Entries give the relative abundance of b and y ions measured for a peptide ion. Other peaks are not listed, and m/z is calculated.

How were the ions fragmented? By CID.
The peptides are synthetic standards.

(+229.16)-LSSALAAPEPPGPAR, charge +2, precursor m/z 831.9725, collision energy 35
343.209[6] y3
400.230[4] y4
430.286[4] b2
497.283[1] y5
517.318[6] b3
588.355[16] b4
594.336[100] y6
701.440[25] b5
772.477[42] b6
820.431[20] y8
843.514[37] b7
891.468[16] y9
940.567[1] b8
962.505[16] y10
1069.609[55] b9
1075.589[8] y11
1146.627[5] y12
1233.659[5] y13
1320.691[12] y14

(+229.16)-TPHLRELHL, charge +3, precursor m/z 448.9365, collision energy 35
132.102[2] y1
269.161[8] y2
283.168[4] b3++
331.218[2] b1
382.245[7] y3
390.740[7] y6++
417.761[3] b5++
428.271[2] b2
482.282[22] b6++
507.796[3] y8++
538.824[38] b7++
565.330[2] b3
607.354[100] b8++
667.389[2] y5
780.473[2] y6

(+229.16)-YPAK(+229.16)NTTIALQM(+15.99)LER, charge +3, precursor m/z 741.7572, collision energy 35
304.162[1] y2
393.234[39] b1
417.246[2] y3
459.794[12] b4++
490.286[2] b2
516.816[13] b5++
545.800[6] y9++
561.323[2] b3
564.281[2] y4
567.340[18] b6++
596.324[10] y10++
617.863[41] b7++
653.345[2] y11++
674.405[39] b8++
692.340[18] y5
709.924[72] b9++
766.466[16] b10++
805.424[9] y6
830.495[28] b11++
831.974[10] y12++
867.493[6] y13++
876.461[12] y7
904.013[12] b12++
916.019[100] y14++
918.581[2] b4
960.555[7] b13++
989.545[11] y8
1025.076[27] b14++
1032.624[20] b5
1090.593[6] y9
1191.640[2] y10
1305.683[2] y11
1347.804[1] b8

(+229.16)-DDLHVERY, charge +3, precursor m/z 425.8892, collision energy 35
182.081[7] y1
234.116[2] y3++
338.182[2] y2
345.197[3] b1
352.180[16] y5++
355.687[18] b4++
405.221[7] b5++
408.722[100] y6++
460.224[63] b2
466.235[2] y7++
467.225[8] y3
469.743[2] b6++
547.793[16] b7++
566.293[25] y4
573.308[11] b3
703.352[1] y5

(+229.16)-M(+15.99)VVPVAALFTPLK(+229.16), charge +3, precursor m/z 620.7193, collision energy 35
293.710[4] y3++
344.234[11] y4++
376.276[43] y1
377.206[8] b1
417.768[3] y5++
474.310[11] y6++
489.360[19] y2
545.347[4] y8++
575.342[12] b3
586.413[100] y3
594.881[6] y9++
643.408[2] y10++
672.395[1] b4
687.460[20] y4
692.942[2] y11++
742.476[2] y12++
771.464[5] b5
834.529[16] y5
842.501[11] b6
913.538[11] b7
1026.622[6] b8

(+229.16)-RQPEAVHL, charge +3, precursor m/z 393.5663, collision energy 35
132.102[4] y1
193.639[2] b1++
257.669[4] b2++
269.161[4] y2
333.184[1] y6++
368.229[1] y3
370.716[4] b4++
386.271[2] b1
406.235[7] b5++
439.266[2] y4
455.769[100] b6++
524.298[60] b7++
665.362[1] y6
910.531[2] b6

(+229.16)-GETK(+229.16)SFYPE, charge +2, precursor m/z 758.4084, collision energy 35
245.113[3] y2
408.177[1] y3
416.234[3] b2
437.774[3] b4++
481.290[8] b5++
554.824[2] b6++
555.245[39] y4
615.316[1] y8++
636.355[100] b7++
684.882[4] b8++
874.540[1] b4
961.572[1] b5
999.535[1] y6
1100.583[3] y7
1108.640[5] b6
1271.704[9] b7

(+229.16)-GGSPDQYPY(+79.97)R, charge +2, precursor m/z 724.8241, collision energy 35
287.192[2] b1
344.213[4] b2
403.665[5] y5++
418.149[2] y2
431.245[12] b3
515.201[17] y3
528.298[3] b4
643.325[100] b5
678.265[10] y4
771.383[16] b6
806.323[5] y5
921.350[4] y6
934.447[29] b7
1018.403[13] y7
1105.435[2] y8
1162.456[2] y9
1274.529[5] b9

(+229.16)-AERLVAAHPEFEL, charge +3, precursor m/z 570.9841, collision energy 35
408.213[7] y3
435.274[65] b6++
470.793[9] b7++
539.322[100] b8++
587.848[2] b9++
634.308[28] y5
652.370[74] b10++
725.904[26] b11++
790.425[20] b12++
940.578[4] b7

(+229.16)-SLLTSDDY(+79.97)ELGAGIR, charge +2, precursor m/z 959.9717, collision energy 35
288.203[2] y2
317.202[24] b1
345.224[12] y3
416.262[9] y4
430.286[54] b2
473.283[26] y5
543.370[71] b3
586.367[47] y6
644.418[39] b4
688.790[1] y12++
715.410[10] y7
731.450[13] b5
846.477[98] b6
961.504[5] b7
1073.466[100] y9
1188.493[23] y10
1204.534[8] b8
1275.525[55] y11
1333.576[30] b9
1376.573[64] y12
1446.660[19] b10
1489.657[25] y13
1503.682[7] b11
1574.719[14] b12
1602.741[14] y14
1631.740[6] b13
1744.824[14] b14

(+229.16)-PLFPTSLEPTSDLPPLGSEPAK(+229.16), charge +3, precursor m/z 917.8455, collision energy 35
376.276[14] y1
440.307[6] b2
447.313[3] y2
514.303[7] y8++
544.366[37] y3
562.829[100] y9++
587.375[17] b3
619.371[13] y10++
673.408[10] y4
676.885[4] y11++
684.428[3] b4
720.401[6] y12++
760.440[13] y5
770.925[5] y13++
785.476[7] b5
817.462[23] y6
819.451[24] y14++
872.508[7] b6
883.972[7] y15++
930.546[3] y7
940.514[2] y16++
984.030[3] y17++
985.592[11] b7
1027.599[11] y8
1034.554[2] y18++
1083.081[4] y19++
1114.635[49] b8
1124.651[60] y9
1156.615[1] y20++
1211.687[2] b9
1213.157[1] y21++
1237.735[3] y10
1312.735[2] b10
1352.762[1] y11
1399.767[1] b11
1514.794[5] b12
1627.878[42] b13

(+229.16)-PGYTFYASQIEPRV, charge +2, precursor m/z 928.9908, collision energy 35
371.240[79] y3
384.244[12] b2
500.283[6] y4
547.308[26] b3
605.317[2] y10++
613.367[7] y5
648.355[22] b4
655.841[1] y11++
737.372[4] y12++
741.425[8] y6
765.883[2] y13++
795.424[31] b5
828.457[16] y7
870.451[41] b13++
899.495[25] y8
958.487[25] b6
1029.524[26] b7
1062.558[18] y9
1116.556[11] b8
1209.626[25] y10
1244.615[21] b9
1310.674[33] y11
1357.699[22] b10
1473.737[8] y12
1486.742[100] b11
1530.759[9] y13
1583.794[1] b12

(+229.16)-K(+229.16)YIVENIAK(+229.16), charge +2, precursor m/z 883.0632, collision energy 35
376.276[60] y1
402.245[1] y5++
447.313[61] y2
481.826[3] b4++
546.347[14] b5++
560.397[29] y3
587.428[81] b1
589.853[5] y8++
603.368[32] b6++
659.910[18] b7++
674.440[71] y4
695.429[16] b8++
750.491[53] b2
803.482[82] y5
863.576[73] b3
902.551[55] y6
962.644[52] b4
1015.635[43] y7
1091.687[82] b5
1178.698[100] y8
1205.729[63] b6
1318.813[55] b7
1389.851[66] b8